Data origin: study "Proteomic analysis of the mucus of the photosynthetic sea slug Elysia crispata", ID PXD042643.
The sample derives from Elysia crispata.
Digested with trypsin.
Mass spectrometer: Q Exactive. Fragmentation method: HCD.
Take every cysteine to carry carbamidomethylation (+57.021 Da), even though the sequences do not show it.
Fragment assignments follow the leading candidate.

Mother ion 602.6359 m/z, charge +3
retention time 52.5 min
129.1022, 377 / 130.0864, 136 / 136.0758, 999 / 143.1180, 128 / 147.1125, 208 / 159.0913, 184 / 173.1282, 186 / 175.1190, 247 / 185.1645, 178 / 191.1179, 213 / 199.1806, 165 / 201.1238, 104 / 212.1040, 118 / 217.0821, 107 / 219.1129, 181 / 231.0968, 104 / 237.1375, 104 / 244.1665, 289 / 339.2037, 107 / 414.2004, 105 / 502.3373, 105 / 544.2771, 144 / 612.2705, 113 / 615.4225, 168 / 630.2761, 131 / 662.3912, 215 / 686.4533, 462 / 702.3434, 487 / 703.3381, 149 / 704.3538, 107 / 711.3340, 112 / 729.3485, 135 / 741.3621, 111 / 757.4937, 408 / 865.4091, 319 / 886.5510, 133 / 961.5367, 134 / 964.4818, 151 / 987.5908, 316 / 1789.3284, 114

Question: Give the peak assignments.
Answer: {"147.11": "y1", "244.17": "y2", "544.28": "y5", "702.34": "y7", "865.41": "y8", "964.48": "y9", "217.08": "b2", "630.28": "b6", "729.35": "b7", "129.10": "y1-H2O", "130.09": "y1-NH3", "612.27": "b6-H2O", "711.33": "b7-H2O", "212.10": "int NP", "414.20": "int DGLQ", "136.08": "Imm-Y"}

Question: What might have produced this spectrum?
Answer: TDGLQDVIVYGTADNPK
Reliability: 0.99

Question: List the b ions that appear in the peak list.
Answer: b2, b6 and b7.

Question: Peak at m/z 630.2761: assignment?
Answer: At m/z 630.2761: b6, corresponding to the first 6 residues (TDGLQD), charge 1+.

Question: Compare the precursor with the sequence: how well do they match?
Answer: Referenced to the computed m/z of 602.6354, the error is +0.9 ppm.

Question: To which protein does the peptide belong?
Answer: RRM domain-containing protein (RRG08_046614, A0AAE1E2F1), residues 260 to 276.